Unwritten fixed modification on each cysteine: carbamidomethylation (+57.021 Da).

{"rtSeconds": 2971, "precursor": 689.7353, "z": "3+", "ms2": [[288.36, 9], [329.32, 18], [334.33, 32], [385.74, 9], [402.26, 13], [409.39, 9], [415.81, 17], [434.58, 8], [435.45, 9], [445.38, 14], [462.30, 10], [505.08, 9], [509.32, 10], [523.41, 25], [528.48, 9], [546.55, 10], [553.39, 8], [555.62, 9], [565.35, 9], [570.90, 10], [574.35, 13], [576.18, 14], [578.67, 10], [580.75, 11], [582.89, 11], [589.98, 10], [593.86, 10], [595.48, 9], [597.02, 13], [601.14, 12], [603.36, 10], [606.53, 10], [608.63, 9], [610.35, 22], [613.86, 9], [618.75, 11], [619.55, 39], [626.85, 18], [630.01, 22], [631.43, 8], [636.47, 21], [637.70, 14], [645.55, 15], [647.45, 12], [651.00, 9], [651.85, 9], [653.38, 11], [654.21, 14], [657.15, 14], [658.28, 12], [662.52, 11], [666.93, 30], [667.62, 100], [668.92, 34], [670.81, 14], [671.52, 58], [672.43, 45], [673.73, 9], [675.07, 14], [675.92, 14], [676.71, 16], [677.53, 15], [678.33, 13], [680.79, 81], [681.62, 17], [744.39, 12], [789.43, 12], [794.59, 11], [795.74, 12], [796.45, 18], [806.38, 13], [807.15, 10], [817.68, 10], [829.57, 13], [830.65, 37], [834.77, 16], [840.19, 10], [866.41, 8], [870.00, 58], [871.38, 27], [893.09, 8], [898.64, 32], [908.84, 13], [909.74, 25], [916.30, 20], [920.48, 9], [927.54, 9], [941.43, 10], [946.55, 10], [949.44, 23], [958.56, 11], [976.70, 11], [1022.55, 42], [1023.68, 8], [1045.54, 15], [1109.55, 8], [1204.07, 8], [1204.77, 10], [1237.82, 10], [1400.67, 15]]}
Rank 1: VAVDGKLLLISQYPQLGPR 0.99
Modified residues: none
Calculated mass: 2066.1888 Da
Error: -2.3 ppm
Bond coverage: 9 of 18
Protein match: Mitochondrial RNA binding protein 1 (Tb11.55.0009, Q386Y3)
Assignments: 667.62 [y6], 870.00 [b16^2], 1022.55 [b10], 619.55 [b12^2], 830.65 [y7], 898.64 [b17^2], 334.33 [y6^2], 909.74 [b9], 523.41 [y9^2], 949.44 [y17^2], 636.47 [y11^2], 329.32 [y3], 1045.54 [y9], 958.56 [y8], 1237.82 [b12], 555.62 [b11^2], 553.39 [b6-17 or y5-17], 1023.68 [b10 M+1]

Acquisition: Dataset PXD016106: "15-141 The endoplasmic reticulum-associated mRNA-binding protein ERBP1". The sample analysed here came from Trypanosoma brucei. Recorded for this sample: material: bloodstream-form cells, affinity-purified protein complexes; extract: tandem affinity purification eluate. Cleavage enzyme: trypsin. Acquisition details: instrument LTQ Orbitrap, fragmentation CID. Fragment tolerance: 0.5 m/z.